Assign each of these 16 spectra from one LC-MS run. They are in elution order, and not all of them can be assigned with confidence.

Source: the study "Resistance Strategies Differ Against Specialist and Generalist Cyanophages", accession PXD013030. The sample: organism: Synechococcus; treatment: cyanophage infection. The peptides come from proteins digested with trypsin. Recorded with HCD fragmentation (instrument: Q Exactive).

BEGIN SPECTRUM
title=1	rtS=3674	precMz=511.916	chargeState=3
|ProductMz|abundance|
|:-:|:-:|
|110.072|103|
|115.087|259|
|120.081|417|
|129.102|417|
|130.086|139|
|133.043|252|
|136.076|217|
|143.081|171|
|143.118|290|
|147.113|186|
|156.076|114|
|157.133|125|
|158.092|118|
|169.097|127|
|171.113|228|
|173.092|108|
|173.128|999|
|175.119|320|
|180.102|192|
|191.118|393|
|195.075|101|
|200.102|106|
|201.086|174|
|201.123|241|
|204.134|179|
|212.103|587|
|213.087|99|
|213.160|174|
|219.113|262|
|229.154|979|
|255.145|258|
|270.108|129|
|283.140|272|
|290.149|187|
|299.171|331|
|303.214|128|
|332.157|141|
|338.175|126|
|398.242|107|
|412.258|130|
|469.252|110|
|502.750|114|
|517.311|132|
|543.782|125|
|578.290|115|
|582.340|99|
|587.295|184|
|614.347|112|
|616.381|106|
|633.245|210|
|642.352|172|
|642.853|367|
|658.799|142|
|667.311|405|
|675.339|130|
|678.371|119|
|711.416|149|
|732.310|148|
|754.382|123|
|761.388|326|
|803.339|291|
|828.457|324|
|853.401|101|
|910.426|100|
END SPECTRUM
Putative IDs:
- SLC(cam)SGNSPDVVDRK (prob. 0.99)
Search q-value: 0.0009 | Measured neutral mass: 1532.726 Da
Identified fragments: [(147.113, "y1"), (303.214, "y2"), (517.311, "y4"), (616.381, "y5"), (828.457, "y7"), (543.782, "y10 2+"), (587.295, "y11 2+"), (667.311, "y12 2+"), (201.123, "b2"), (803.339, "b8"), (129.102, "y1-H2O"), (130.086, "y1-NH3"), (578.290, "y11-H2O 2+"), (658.799, "y12-NH3 2+"), (173.128, "a2"), (133.043, "C(cam) immonium")]

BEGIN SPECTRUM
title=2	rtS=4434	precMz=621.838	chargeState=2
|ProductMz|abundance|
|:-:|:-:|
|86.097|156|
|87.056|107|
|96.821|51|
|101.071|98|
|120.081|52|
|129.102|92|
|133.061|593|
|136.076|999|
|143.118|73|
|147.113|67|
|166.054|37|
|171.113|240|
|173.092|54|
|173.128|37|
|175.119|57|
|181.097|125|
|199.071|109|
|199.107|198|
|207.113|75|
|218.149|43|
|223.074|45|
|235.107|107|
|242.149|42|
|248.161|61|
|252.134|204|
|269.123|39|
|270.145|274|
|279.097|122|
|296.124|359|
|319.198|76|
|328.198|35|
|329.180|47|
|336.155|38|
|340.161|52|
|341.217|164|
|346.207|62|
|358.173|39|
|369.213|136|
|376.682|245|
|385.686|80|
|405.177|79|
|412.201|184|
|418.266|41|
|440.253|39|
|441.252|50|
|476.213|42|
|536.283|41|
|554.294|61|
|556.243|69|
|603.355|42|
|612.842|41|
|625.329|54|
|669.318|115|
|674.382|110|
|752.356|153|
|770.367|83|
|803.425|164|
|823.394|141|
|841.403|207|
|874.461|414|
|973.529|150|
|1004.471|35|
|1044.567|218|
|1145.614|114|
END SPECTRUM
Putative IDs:
- PTAVAEANAVATK (prob. 0.99)
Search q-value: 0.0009 | Measured neutral mass: 1241.661 Da
Identified fragments: [(147.113, "y1"), (248.161, "y2"), (319.198, "y3"), (418.266, "y4"), (674.382, "y7"), (803.425, "y8"), (874.461, "y9"), (973.529, "y10"), (1044.567, "y11"), (1145.614, "y12"), (199.107, "b2"), (270.145, "b3"), (369.213, "b4"), (440.253, "b5"), (129.102, "y1-H2O"), (329.180, "y7-NH3 2+"), (181.097, "b2-H2O"), (252.134, "b3-H2O"), (171.113, "a2"), (242.149, "a3"), (341.217, "a4"), (87.056, "N immonium")]

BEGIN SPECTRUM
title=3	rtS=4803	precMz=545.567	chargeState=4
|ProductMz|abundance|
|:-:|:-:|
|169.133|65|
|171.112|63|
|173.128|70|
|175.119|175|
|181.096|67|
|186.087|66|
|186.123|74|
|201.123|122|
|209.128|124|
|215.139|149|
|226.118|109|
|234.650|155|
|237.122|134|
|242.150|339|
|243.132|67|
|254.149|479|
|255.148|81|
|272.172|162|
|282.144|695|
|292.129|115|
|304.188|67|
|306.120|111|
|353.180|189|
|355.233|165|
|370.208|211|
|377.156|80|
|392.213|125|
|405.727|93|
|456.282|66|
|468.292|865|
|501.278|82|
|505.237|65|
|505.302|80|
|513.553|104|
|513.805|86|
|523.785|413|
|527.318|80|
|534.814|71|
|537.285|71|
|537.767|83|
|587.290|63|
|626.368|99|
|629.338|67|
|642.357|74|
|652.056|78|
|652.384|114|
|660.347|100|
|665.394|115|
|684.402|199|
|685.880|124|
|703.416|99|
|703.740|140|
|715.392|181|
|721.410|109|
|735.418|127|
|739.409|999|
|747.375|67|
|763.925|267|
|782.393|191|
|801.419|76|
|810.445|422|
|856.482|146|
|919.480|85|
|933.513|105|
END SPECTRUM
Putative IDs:
- AGPPTRPTPRPELVGK(cam)PVPR (prob. 0.90)
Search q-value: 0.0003 | Measured neutral mass: 2178.239 Da
Identified fragments: [(175.119, "y1"), (272.172, "y2"), (186.123, "y3 2+"), (468.292, "y4"), (234.650, "y4 2+"), (652.056, "y17 3+"), (684.402, "y18 3+"), (513.553, "y18 4+"), (226.118, "b3"), (629.338, "b12 2+"), (685.880, "b13 2+"), (735.418, "b14 2+"), (763.925, "b15 2+"), (856.482, "b16 2+"), (255.148, "y2-NH3"), (660.347, "b7-NH3"), (353.180, "internal-GPPT"), (513.805, "y18 4+ M+1"), (652.384, "y17 3+ M+1")]

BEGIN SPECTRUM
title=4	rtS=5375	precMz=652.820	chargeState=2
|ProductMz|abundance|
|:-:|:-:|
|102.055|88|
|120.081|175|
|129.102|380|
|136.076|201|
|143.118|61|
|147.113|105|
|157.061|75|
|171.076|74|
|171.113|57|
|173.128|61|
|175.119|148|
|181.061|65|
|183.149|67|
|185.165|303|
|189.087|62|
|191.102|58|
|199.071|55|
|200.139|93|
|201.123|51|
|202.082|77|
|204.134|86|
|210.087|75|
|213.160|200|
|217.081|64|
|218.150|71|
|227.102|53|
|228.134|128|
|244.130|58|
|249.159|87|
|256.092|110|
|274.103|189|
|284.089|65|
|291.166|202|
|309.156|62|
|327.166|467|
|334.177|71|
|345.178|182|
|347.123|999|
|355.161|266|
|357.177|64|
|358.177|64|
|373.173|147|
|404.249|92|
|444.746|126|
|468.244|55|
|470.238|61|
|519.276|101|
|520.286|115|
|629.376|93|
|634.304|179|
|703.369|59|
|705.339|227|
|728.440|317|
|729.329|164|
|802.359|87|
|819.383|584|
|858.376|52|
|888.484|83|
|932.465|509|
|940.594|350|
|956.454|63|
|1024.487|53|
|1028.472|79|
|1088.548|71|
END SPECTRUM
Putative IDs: unassigned
Measured neutral mass: 1303.625 Da

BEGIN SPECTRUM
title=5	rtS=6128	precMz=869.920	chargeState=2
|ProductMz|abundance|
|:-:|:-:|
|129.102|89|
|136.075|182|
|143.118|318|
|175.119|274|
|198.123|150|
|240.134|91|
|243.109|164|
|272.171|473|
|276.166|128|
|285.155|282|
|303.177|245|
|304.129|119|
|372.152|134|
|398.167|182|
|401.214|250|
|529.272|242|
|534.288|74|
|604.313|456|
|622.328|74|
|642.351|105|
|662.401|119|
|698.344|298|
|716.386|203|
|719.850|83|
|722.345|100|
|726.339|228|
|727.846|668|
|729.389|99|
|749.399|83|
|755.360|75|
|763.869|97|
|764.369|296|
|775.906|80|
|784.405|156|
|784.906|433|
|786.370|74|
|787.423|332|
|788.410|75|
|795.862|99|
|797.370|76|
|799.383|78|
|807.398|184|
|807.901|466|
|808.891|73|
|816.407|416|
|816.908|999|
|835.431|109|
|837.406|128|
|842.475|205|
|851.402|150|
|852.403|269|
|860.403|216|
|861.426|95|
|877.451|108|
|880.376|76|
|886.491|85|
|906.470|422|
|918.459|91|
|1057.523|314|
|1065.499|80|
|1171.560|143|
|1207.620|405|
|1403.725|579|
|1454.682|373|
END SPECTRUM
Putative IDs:
- (cam)-LNPGENPSAEALADQR (prob. 0.35)
Measured neutral mass: 1737.825 Da
Identified fragments: [(175.119, "y1"), (303.177, "y2"), (1057.523, "y10"), (529.272, "y10 2+"), (1171.560, "y11"), (1454.682, "y14"), (727.846, "y14 2+"), (285.155, "b2"), (143.118, "a1"), (398.167, "internal-NPGE")]

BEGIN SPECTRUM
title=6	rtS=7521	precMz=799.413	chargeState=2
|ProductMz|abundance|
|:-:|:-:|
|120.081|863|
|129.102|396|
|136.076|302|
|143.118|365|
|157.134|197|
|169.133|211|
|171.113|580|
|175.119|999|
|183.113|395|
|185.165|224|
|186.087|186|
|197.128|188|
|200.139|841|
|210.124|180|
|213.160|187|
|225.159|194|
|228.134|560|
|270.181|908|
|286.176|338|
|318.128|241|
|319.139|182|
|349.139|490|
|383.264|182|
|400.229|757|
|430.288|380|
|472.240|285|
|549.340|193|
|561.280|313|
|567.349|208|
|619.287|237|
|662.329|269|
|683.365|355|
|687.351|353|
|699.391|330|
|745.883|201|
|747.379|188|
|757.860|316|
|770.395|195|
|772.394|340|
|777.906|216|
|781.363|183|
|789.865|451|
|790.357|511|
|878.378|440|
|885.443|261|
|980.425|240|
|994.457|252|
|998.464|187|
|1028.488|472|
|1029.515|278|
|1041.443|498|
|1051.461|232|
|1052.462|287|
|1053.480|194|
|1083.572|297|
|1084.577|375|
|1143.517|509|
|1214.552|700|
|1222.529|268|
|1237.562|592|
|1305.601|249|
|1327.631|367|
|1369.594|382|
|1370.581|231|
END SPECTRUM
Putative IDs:
- AVVIADGSNSPWPQR isolated at M+1 (prob. 0.99)
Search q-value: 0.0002 | Measured neutral mass: 1596.811 Da (M+1 peak)
Identified fragments: [(175.119, "y1"), (400.229, "y3"), (683.365, "y5"), (770.395, "y6"), (1028.488, "y9"), (1143.517, "y10"), (1214.552, "y11"), (1327.631, "y12"), (171.113, "b2"), (270.181, "b3"), (383.264, "b4"), (143.118, "a2")]

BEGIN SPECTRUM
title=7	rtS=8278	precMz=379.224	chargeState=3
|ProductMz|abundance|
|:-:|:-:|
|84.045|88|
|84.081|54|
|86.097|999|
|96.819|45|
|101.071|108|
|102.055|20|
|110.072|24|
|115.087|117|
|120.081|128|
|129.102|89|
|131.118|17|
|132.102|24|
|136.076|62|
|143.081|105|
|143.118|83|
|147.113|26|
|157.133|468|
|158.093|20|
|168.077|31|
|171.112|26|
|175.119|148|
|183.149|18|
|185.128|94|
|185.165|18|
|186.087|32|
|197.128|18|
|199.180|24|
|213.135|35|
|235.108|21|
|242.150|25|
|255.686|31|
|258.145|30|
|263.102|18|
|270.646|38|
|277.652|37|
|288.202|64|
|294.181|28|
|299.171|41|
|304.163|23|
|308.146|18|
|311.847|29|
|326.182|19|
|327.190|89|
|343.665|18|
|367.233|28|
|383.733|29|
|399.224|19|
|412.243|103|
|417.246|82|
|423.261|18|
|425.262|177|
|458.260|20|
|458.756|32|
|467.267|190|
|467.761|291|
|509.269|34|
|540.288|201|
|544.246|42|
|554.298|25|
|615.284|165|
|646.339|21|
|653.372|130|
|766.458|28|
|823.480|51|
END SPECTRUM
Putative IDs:
- ALQGLIDHLR (prob. 0.99)
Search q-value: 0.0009 | Measured neutral mass: 1134.650 Da
Identified fragments: [(175.119, "y1"), (288.202, "y2"), (425.262, "y3"), (213.135, "y3 2+"), (540.288, "y4"), (270.646, "y4 2+"), (653.372, "y5"), (327.190, "y5 2+"), (766.458, "y6"), (383.733, "y6 2+"), (823.480, "y7"), (412.243, "y7 2+"), (185.128, "b2"), (158.093, "y1-NH3"), (467.267, "y8-H2O 2+"), (467.761, "y8-NH3 2+"), (157.133, "a2"), (143.118, "internal-GL-CO"), (171.112, "internal-GL"), (186.087, "internal-QG"), (242.150, "internal-LQ"), (299.171, "internal-LQG"), (399.224, "internal-GLID"), (84.045, "Q-NH3 immonium"), (86.097, "L/I immonium"), (101.071, "Q immonium"), (110.072, "H immonium")]

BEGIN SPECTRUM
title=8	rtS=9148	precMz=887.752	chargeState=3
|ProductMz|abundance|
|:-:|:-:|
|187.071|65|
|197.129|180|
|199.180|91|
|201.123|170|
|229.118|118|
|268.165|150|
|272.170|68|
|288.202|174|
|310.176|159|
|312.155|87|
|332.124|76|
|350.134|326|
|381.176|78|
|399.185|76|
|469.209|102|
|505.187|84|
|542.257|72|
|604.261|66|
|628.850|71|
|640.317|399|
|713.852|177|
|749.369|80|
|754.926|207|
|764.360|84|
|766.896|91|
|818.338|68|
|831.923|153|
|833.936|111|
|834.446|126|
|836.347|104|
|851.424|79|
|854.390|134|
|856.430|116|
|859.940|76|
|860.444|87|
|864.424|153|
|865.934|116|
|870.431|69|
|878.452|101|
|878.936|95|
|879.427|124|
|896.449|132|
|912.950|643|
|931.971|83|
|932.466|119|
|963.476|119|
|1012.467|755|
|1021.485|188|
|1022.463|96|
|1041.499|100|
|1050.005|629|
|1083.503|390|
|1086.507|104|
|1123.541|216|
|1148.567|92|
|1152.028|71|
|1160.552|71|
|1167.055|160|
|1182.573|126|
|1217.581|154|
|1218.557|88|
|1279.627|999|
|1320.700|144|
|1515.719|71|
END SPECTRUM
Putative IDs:
- VPYEDMTPPPIEMPARPEQGDYK isolated at M+1 (prob. 0.90)
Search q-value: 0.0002 | Measured neutral mass: 2660.234 Da (M+1 peak)
Identified fragments: [(310.176, "y2"), (864.424, "y15 2+"), (963.476, "y17 2+"), (1086.507, "y19 2+"), (854.390, "y22 3+"), (197.129, "b2"), (604.261, "b5"), (836.347, "b7"), (1515.719, "y13-H2O"), (818.338, "b7-H2O")]

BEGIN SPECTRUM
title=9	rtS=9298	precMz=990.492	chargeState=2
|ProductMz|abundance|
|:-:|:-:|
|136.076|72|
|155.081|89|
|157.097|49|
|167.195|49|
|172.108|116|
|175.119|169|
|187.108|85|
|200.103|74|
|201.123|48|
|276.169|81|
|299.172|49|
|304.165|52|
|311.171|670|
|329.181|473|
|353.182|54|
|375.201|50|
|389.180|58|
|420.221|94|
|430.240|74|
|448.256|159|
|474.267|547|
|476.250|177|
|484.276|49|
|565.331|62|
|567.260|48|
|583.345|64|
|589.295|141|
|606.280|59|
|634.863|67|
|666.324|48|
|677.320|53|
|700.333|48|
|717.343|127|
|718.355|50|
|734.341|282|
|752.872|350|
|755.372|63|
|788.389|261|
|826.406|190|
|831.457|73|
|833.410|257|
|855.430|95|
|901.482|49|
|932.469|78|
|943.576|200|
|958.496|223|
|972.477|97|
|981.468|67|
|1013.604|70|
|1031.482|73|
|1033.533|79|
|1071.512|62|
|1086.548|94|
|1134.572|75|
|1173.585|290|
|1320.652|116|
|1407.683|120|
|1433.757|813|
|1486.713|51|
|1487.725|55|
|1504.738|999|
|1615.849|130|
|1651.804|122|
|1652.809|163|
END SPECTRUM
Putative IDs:
- ATK(fo)FPSFSQGLAQDPTTR (prob. 0.85)
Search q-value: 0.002 | Measured neutral mass: 1978.969 Da
Identified fragments: [(175.119, "y1"), (276.169, "y2"), (474.267, "y4"), (589.295, "y5"), (788.389, "y7"), (958.496, "y9"), (1086.548, "y10"), (1173.585, "y11"), (1320.652, "y12"), (1407.683, "y13"), (1504.738, "y14"), (752.872, "y14 2+"), (1651.804, "y15"), (826.406, "y15 2+"), (329.181, "b3"), (476.250, "b4"), (155.081, "b2-H2O"), (311.171, "b3-H2O"), (448.256, "a4"), (172.108, "internal-AQ-CO"), (200.103, "internal-AQ"), (299.172, "internal-QGL"), (304.165, "internal-K(fo)F"), (1652.809, "y15 M+1")]

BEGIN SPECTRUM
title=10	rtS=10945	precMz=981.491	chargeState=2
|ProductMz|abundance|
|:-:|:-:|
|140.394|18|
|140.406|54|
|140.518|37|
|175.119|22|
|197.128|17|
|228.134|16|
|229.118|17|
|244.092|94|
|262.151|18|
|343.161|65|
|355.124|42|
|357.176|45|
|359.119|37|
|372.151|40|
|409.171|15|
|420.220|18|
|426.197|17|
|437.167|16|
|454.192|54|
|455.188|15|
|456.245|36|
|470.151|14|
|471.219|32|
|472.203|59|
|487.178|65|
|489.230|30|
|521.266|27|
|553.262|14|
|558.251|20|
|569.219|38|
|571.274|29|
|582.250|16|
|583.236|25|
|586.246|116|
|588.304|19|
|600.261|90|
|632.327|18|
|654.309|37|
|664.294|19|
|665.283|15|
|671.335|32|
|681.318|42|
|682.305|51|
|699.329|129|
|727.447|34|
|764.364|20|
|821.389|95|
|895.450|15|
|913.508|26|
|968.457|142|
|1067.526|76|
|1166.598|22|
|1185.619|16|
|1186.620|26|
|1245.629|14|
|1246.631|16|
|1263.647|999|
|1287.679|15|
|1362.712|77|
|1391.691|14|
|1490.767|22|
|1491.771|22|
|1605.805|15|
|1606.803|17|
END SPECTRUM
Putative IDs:
- IDQDQVPVVFGGWTSASR (prob. 0.99)
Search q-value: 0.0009 | Measured neutral mass: 1960.967 Da
Identified fragments: [(175.119, "y1"), (262.151, "y2"), (420.220, "y4"), (521.266, "y5"), (764.364, "y7"), (821.389, "y8"), (968.457, "y9"), (1067.526, "y10"), (1166.598, "y11"), (1263.647, "y12"), (632.327, "y12 2+"), (1362.712, "y13"), (1490.767, "y14"), (1605.805, "y15"), (229.118, "b2"), (357.176, "b3"), (472.203, "b4"), (600.261, "b5"), (699.329, "b6"), (895.450, "b8"), (1245.629, "y12-H2O"), (1246.631, "y12-NH3"), (454.192, "b4-H2O"), (582.250, "b5-H2O"), (583.236, "b5-NH3"), (681.318, "b6-H2O"), (682.305, "b6-NH3"), (671.335, "a6"), (197.128, "internal-VP"), (228.134, "internal-QV"), (244.092, "internal-DQ"), (343.161, "internal-DQV"), (359.119, "internal-DQD"), (372.151, "internal-QDQ"), (471.219, "internal-QDQV"), (487.178, "internal-DQDQ"), (1491.771, "y14 M+1"), (1606.803, "y15 M+1")]

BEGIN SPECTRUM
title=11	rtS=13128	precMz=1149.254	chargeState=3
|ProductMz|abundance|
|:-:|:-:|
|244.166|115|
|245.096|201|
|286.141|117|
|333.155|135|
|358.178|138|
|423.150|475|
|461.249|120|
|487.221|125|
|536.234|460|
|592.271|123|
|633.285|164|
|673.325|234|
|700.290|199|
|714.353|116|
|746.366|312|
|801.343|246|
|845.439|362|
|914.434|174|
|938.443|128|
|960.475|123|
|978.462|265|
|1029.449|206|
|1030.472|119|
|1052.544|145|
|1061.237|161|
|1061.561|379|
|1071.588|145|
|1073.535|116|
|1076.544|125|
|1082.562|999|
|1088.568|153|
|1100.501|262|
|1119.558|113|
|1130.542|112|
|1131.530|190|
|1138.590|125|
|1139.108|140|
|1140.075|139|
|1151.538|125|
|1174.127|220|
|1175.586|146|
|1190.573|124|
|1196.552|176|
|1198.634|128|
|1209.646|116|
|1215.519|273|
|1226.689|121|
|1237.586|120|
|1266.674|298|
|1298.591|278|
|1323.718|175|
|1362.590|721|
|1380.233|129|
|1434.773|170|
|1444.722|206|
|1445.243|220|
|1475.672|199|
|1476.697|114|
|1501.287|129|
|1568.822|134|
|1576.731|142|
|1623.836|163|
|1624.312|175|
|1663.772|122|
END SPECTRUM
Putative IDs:
- AQPM(ox)IEN(deam)LNAATANAVQASVHVNNIVTALDNPK (prob. 0.60)
- AQ(deam)PM(ox)IENLNAATANAVQASVHVNNIVTALDNPK (prob. 0.20)
Measured neutral mass: 3444.740 Da
Identified fragments, taking the likeliest candidate: [(244.166, "y2"), (1198.634, "y11"), (1434.773, "y13"), (1052.544, "y20 2+"), (1138.590, "y22 2+"), (1174.127, "y23 2+"), (1209.646, "y24 2+"), (1266.674, "y25 2+"), (1445.243, "y28 2+"), (1623.836, "y31 2+"), (801.343, "b7"), (914.434, "b8")]

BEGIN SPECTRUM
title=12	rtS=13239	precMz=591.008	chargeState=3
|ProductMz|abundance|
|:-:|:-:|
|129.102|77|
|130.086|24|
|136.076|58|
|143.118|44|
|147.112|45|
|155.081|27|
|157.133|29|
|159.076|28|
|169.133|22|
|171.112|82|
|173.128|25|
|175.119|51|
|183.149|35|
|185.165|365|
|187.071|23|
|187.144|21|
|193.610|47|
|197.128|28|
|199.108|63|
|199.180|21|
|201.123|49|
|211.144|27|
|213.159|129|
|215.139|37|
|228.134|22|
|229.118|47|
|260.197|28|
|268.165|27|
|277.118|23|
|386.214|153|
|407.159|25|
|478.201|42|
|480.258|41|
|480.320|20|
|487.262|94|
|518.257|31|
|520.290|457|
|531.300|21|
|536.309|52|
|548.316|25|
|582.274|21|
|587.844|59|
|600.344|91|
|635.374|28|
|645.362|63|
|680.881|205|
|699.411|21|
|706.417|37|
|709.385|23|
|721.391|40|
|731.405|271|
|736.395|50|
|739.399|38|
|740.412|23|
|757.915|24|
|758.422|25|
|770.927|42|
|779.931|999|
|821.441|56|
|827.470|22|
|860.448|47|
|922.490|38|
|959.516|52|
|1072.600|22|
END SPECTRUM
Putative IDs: not identified
Measured neutral mass: 1770.002 Da

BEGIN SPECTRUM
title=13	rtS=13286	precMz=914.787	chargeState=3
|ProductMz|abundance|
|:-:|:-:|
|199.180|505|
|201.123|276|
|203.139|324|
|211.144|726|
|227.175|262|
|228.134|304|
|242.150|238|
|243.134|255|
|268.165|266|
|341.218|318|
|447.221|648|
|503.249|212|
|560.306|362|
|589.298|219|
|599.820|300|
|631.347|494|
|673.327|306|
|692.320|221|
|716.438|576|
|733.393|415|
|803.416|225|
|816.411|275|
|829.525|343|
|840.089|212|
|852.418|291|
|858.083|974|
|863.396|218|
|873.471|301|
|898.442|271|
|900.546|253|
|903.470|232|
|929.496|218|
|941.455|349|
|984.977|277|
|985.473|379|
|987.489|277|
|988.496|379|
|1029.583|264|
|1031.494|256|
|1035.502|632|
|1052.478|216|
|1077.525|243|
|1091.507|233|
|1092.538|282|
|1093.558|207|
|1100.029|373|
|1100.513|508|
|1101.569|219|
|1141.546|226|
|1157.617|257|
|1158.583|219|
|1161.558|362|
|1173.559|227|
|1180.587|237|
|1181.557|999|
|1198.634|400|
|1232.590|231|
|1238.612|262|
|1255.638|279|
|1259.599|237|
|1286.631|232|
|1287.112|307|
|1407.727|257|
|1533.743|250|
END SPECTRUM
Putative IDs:
- AVPIYQ(deam)TSSYVFNDAEHGANLFGLK (prob. 0.40)
- AVPIYQTSSYVFN(deam)DAEHGANLFGLK (prob. 0.20)
- AVPIYQTSSYVFNDAEHGAN(deam)LFGLK (prob. 0.20)
Positional isomers that this scan does not fully resolve.
Measured neutral mass: 2741.339 Da
Identified fragments, taking the likeliest candidate: [(816.411, "y15 2+"), (941.455, "y17 2+"), (984.977, "y18 2+"), (1035.502, "y19 2+"), (1100.029, "y20 2+"), (1181.557, "y21 2+"), (1286.631, "y23 2+"), (858.083, "y23 3+"), (268.165, "b3"), (1091.507, "y20-NH3 2+"), (985.473, "y18 2+ M+1")]

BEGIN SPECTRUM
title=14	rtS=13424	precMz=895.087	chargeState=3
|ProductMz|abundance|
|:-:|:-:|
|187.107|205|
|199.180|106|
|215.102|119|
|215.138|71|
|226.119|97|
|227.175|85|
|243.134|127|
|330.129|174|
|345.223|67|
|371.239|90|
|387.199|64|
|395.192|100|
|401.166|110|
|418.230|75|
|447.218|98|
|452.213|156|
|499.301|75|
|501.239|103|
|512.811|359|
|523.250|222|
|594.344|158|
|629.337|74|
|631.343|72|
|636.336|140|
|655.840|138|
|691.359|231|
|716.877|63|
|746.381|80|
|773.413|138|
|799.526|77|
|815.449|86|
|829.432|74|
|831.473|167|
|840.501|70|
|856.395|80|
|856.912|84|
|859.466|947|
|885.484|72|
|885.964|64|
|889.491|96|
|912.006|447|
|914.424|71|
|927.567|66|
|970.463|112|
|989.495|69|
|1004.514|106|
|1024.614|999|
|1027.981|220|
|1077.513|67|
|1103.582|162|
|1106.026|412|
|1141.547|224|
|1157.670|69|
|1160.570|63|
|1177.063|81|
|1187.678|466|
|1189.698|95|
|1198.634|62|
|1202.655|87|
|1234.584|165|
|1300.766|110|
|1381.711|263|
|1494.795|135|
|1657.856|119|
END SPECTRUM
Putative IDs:
- DVDAAGVDLDAWFADRDVQAYVDR isolated at M+1 (prob. 0.90)
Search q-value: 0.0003 | Measured neutral mass: 2682.239 Da (M+1 peak)
Identified fragments: [(970.463, "y16 2+"), (1027.981, "y17 2+"), (1077.513, "y18 2+"), (1106.026, "y19 2+"), (1141.547, "y20 2+"), (1177.063, "y21 2+"), (1234.584, "y22 2+"), (215.102, "b2"), (330.129, "b3"), (401.166, "b4"), (856.395, "b9"), (187.107, "a2")]

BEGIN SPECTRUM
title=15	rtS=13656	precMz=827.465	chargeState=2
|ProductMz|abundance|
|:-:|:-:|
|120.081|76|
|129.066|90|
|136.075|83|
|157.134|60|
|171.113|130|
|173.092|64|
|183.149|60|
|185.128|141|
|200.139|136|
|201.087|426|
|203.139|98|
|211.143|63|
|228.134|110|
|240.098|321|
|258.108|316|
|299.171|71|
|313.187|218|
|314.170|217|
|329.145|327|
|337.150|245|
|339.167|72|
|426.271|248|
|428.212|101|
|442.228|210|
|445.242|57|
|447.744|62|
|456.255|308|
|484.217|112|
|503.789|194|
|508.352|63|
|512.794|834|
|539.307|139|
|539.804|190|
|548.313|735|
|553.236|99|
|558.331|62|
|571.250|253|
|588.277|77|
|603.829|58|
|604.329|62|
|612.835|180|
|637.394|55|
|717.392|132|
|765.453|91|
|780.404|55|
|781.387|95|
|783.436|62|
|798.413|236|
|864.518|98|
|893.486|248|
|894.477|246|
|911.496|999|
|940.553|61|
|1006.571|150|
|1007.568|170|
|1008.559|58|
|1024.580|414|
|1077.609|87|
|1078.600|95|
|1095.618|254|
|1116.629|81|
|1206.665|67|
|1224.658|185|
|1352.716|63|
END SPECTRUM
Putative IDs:
- QPQFSPLILAEQVAI (prob. 0.99)
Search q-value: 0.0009 | Measured neutral mass: 1652.915 Da
Identified fragments: [(203.139, "y2"), (588.277, "b5"), (798.413, "b7"), (911.496, "b8"), (1024.580, "b9"), (1095.618, "b10"), (1224.658, "b11"), (1352.716, "b12"), (185.128, "y2-H2O"), (337.150, "b3-NH3"), (484.217, "b4-NH3"), (571.250, "b5-NH3"), (780.404, "b7-H2O"), (781.387, "b7-NH3"), (893.486, "b8-H2O"), (894.477, "b8-NH3"), (1006.571, "b9-H2O"), (1077.609, "b10-H2O"), (1078.600, "b10-NH3"), (299.171, "internal-QVA"), (314.170, "internal-LAE"), (329.145, "internal-AEQ"), (428.212, "internal-AEQV"), (442.228, "internal-LAEQ"), (445.242, "internal-FSPL"), (508.352, "internal-PLILA"), (637.394, "internal-PLILAE"), (120.081, "F immonium"), (1007.568, "b9-H2O M+1")]

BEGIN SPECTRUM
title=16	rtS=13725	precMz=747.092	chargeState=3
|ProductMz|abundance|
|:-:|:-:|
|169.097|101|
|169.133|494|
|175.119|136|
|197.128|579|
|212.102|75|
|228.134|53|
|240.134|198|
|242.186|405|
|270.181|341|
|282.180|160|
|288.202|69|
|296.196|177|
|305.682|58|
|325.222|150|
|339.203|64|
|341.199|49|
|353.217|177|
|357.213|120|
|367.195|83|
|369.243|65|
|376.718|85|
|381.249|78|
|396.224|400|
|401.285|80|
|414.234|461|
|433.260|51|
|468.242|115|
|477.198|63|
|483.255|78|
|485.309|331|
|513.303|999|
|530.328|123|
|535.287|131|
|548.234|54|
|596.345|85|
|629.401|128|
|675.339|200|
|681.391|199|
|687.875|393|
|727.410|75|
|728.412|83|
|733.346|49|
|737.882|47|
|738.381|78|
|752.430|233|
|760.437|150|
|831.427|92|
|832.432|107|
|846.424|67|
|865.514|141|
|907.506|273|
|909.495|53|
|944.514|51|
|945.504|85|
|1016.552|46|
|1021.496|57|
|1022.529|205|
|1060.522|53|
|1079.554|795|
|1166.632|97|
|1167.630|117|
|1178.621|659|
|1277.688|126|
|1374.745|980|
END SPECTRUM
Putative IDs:
- (cam)-IVSGVPAAIPVVGDFMVELLR (prob. 0.75)
Measured neutral mass: 2238.254 Da
Identified fragments: [(175.119, "y1"), (288.202, "y2"), (401.285, "y3"), (530.328, "y4"), (629.401, "y5"), (760.437, "y6"), (907.506, "y7"), (1022.529, "y8"), (1079.554, "y9"), (1178.621, "y10"), (1277.688, "y11"), (1374.745, "y12"), (687.875, "y12 2+"), (270.181, "b2"), (357.213, "b3"), (414.234, "b4"), (513.303, "b5"), (681.391, "b7"), (752.430, "b8"), (865.514, "b9"), (339.203, "b3-H2O"), (396.224, "b4-H2O"), (242.186, "a2"), (485.309, "a5"), (169.097, "internal-PA"), (169.133, "internal-VP-CO"), (197.128, "internal-VP"), (240.134, "internal-PAA"), (282.180, "internal-AIP"), (296.196, "internal-PVV"), (353.217, "internal-PAAI"), (381.249, "internal-AIPV"), (468.242, "internal-PVVGD")]